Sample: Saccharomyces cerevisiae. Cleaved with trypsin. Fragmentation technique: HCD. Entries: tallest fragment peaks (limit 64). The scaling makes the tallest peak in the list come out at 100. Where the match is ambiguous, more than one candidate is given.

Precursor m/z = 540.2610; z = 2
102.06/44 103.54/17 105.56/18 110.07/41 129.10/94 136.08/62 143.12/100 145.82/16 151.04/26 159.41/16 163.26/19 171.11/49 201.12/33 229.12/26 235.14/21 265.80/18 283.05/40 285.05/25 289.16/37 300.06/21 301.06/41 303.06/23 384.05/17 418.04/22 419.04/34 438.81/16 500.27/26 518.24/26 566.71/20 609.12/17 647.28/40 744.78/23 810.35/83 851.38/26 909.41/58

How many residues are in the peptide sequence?
Length: 9 residues.

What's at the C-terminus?
R (arginine).

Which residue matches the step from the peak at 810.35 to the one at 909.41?
Difference 99.06, in line with valine (V) (residue mass 99.07).

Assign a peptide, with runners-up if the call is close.
AVVYENDNR
Estimated probability: 99%

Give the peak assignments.
102.06  immonium E
136.08  immonium Y
143.12  a2
171.11  b2
289.16  y2
518.24  y4
647.28  y5
810.35  y6
909.41  y7

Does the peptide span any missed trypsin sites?
No, none.

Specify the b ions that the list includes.
b2.

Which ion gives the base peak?
Identity of m/z 143.12: a2 - the first 2 residues (AV), charge 1+, minus CO.